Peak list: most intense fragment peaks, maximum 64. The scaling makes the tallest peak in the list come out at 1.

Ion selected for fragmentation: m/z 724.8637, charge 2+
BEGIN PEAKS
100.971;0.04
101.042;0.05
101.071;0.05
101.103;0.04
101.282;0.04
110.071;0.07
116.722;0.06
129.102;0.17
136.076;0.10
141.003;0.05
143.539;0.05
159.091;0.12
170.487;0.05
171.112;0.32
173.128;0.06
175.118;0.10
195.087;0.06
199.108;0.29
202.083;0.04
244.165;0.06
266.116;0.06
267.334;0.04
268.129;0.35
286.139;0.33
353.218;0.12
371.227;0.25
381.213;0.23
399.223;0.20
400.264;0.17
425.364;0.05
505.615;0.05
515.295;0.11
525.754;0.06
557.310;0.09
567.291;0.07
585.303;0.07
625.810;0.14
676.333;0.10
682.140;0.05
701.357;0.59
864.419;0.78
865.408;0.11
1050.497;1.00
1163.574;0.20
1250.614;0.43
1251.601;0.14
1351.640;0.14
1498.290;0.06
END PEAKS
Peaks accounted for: 1050.497 y(8), 864.419 y(7), 701.357 y(6), 1250.614 y(10), 268.129 b(3)-H2O, 286.139 b(3), 171.112 a(2), 199.108 b(2), 371.227 a(4), 381.213 b(4)-H2O, 399.223 b(4), 1163.574 y(9), 400.264 y(3), 129.102 y(1)-H2O, 625.810 y(10)^2, 159.091 Imm-W, 515.295 y(4), 136.076 Imm-Y, 676.333 y(11)^2, 557.310 a(5), 567.291 b(5)-H2O, 585.303 b(5), 244.165 y(2), 525.754 y(8)^2
Best candidate: PTSIWYGEDRPK - 0.99
Formula: C66H97N17O20; Error: +2.3 ppm; Explained intensity: 80%; Cleavages seen: 9 of 11; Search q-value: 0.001; Stretches of unproven order: G7-E8, P11-K12

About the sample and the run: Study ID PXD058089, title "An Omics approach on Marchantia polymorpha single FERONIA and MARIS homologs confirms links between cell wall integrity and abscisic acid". The sample was sourced from Marchantia polymorpha. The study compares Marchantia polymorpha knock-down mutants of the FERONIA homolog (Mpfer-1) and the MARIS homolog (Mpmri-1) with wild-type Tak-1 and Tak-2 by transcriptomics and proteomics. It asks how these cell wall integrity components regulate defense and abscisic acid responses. The sample: run type: fraction series; material: thallus with rhizoids; pooled conditions: Tak-1, Tak-2, Mpfer-1, Mpmri-1; extract: strong cation exchange fractionation; fraction: SCX fraction 8. Cleavage enzyme: trypsin. Run on Q Exactive Plus, fragmented with HCD.